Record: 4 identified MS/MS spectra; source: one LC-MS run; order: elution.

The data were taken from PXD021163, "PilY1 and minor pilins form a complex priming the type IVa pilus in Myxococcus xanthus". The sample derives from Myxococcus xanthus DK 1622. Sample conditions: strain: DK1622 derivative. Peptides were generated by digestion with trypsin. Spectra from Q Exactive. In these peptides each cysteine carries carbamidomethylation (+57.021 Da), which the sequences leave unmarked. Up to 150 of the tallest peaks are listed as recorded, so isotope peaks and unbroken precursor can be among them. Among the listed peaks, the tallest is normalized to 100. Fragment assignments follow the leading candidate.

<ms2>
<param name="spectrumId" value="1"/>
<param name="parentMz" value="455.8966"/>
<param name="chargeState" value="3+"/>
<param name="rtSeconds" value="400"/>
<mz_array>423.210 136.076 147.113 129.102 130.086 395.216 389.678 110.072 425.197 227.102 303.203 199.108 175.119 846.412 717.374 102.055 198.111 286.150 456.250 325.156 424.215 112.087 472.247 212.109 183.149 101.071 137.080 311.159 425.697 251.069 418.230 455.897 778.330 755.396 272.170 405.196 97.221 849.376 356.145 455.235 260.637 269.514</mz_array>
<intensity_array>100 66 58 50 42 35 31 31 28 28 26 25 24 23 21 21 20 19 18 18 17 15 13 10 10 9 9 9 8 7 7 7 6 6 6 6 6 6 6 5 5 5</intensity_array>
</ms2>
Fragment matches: imm(E) = 102.055; imm(H) = 110.072; imm(R-NH3) = 112.087; y1-H2O = 129.102; y1-NH3 = 130.086; y1 = 147.113; internal-PE-CO = 199.108; b3++ = 212.109; internal-PE = 227.102; b4++ = 260.637; b2 = 286.150; y3 = 303.203; b5++ = 325.156; internal-PEE = 356.145; b6++ = 389.678; a3 = 395.216; b3-H2O = 405.196; y4 = 418.230; b3 = 423.210; b3 M+1 = 424.215; b7++ = 425.197; b7++ M+1 = 425.697; parent+++ = 455.897; y9++ = 472.247; y7 = 717.374; y8 = 846.412; b7 = 849.376
Leading candidate: REHPEEAVDGVK (confidence 0.99)
Precursor error: -0.3 ppm; Intensity explained: 76%; Order not fixed by the main ion series: R1-E2, G10-V11

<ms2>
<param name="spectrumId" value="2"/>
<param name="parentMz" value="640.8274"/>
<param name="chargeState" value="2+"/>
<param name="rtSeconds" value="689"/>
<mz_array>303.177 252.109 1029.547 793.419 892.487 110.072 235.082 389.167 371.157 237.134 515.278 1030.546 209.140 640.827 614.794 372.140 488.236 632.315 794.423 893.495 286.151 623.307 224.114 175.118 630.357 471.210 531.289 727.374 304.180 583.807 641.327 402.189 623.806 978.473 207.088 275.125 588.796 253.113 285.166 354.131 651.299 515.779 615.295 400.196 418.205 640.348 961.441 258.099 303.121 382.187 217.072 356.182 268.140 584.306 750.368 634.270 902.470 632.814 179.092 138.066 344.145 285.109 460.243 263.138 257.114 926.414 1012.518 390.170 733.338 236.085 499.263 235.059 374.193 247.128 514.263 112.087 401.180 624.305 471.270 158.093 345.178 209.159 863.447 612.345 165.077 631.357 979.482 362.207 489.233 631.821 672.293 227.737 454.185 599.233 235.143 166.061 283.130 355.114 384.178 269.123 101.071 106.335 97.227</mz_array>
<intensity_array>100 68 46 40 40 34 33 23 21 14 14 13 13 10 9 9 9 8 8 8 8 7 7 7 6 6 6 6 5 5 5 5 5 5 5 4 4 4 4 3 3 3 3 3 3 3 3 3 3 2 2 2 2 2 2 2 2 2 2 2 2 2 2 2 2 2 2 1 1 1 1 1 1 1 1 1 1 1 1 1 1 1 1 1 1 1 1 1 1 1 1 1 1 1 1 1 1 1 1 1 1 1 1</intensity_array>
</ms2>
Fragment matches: imm(Q) = 101.071; imm(H) = 110.072; imm(R-NH3) = 112.087; y1-NH3 = 158.093; y1 = 175.118; internal-HV-CO = 209.140; a2 = 224.114; b2-NH3 = 235.082; internal-VY-CO = 235.143; b2-NH3 M+1 = 236.085; internal-HV = 237.134; internal-HH-CO = 247.128; b2 = 252.109; b2 M+1 = 253.113; internal-VY = 263.138; internal-HH = 275.125; y2-H2O = 285.166; y2-NH3 = 286.151; y2 = 303.177; y2 M+1 = 304.180; internal-VYV = 362.207; b3-H2O = 371.157; b3-NH3 = 372.140; internal-HHV = 374.193; b3 = 389.167; b3 M+1 = 390.170; y3-H2O = 400.196; y3-NH3 = 401.180; y3 = 418.205; a4 = 460.243; b4-NH3 = 471.210; b4 = 488.236; internal-HVYV = 499.263; y4-NH3 = 514.263; y8++ = 515.278; y8++ M+1 = 515.779; y4 = 531.289; y9++ = 583.807; y9++ M+1 = 584.306; y5-H2O = 612.345; a5 = 623.307; a5 M+1 = 624.305; y5 = 630.357; y5 M+1 = 631.357; parent-H2O++ = 631.821; parent-NH3++ = 632.315; parent-NH3++ M+1 = 632.814; b5-NH3 = 634.270; parent++ = 640.827; parent++ M+1 = 641.327; b5 = 651.299; b6-NH3 = 733.338; b6 = 750.368; y6 = 793.419; y6 M+1 = 794.423; b7 = 863.447; y7 = 892.487; y7 M+1 = 893.495; b8 = 978.473; b8 M+1 = 979.482; y8-NH3 = 1012.518; y8 = 1029.547; y8 M+1 = 1030.546
Leading candidate: NHHVYVLDQR (confidence 0.99)
Precursor error: -1.5 ppm; Intensity explained: 88%; Order not fixed by the main ion series: none

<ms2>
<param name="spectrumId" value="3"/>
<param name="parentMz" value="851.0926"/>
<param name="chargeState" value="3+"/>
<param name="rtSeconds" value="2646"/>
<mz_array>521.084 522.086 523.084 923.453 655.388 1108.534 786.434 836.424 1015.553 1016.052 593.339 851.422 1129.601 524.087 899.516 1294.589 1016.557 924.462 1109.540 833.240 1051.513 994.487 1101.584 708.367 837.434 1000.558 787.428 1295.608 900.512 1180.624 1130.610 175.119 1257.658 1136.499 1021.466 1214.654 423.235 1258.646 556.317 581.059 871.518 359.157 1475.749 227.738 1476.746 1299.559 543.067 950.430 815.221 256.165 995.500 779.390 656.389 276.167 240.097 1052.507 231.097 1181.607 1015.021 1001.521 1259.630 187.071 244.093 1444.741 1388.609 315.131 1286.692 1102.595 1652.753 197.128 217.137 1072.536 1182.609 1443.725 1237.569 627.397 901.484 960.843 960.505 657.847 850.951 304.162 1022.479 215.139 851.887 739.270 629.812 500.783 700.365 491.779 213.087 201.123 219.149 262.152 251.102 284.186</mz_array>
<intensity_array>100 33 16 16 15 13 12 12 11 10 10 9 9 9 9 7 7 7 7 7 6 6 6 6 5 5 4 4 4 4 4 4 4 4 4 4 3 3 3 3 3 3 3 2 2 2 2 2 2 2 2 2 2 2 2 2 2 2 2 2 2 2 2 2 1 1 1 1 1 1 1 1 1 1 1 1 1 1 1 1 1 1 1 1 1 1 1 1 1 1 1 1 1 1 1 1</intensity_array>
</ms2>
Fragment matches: y1 = 175.119; internal-GE = 187.071; internal-LT-H2O = 197.128; internal-TE-H2O = 213.087; internal-LT = 215.139; internal-TE = 231.097; internal-GEG = 244.093; y2 = 276.167; internal-EQG = 315.131; internal-TEQ = 359.157; y3 = 423.235; b9-H2O++ = 491.779; b9++ = 500.783; b5 = 556.317; y5 = 593.339; b6 = 655.388; b6 M+1 = 656.389; b12++ = 657.847; y6 = 708.367; y7 = 779.390; b7 = 786.434; y8 = 836.424; y8 M+1 = 837.434; a8 = 871.518; b8 = 899.516; b8 M+1 = 900.512; y9 = 923.453; y9 M+1 = 924.462; y10 = 994.487; b9 = 1000.558; y11 = 1051.513; y11 M+1 = 1052.507; y12 = 1108.534; y12 M+1 = 1109.540; b10 = 1129.601; b10 M+1 = 1130.610; y13 = 1237.569; b11 = 1257.658; y14 = 1294.589; b13 = 1443.725; y17 = 1652.753
Leading candidate: TRLNAVMLTEQGEGGASGADGLFTR (confidence 0.99)
Precursor error: +2.5 ppm; Intensity explained: 40%; Order not fixed by the main ion series: T1-A5, G21-L22

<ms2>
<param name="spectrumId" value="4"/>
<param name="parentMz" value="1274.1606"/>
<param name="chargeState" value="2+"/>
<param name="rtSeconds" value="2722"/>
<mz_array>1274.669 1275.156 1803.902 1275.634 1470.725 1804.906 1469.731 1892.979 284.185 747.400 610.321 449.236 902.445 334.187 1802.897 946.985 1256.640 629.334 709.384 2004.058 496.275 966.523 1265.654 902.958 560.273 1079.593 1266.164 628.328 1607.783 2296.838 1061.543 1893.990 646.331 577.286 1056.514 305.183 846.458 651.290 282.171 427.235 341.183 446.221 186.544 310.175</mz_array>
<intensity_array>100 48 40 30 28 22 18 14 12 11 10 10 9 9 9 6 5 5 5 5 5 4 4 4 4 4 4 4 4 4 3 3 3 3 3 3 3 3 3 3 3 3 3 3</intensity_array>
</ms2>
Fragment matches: y3 = 305.183; internal-PVH = 334.187; b4-H2O = 341.183; b5 = 446.221; y5 = 449.236; y6-NH3 = 560.273; y6 = 577.286; b7-H2O = 628.328; b7 = 646.331; y8 = 747.400; y9 = 846.458; parent-NH3++ = 1265.654; parent-NH3++ M+1 = 1266.164; y14 = 1469.731; y14 M+1 = 1470.725; y17 = 1802.897
Leading candidate: STLGSVTVPVHPEAYYVGLQGSTGK (confidence 0.90)
Precursor error: +2.0 ppm; Intensity explained: 25%; Order not fixed by the main ion series: S1-S5, V6-T7, P9-H11, P12-Y16, G18-L19, G21-S22, T23-K25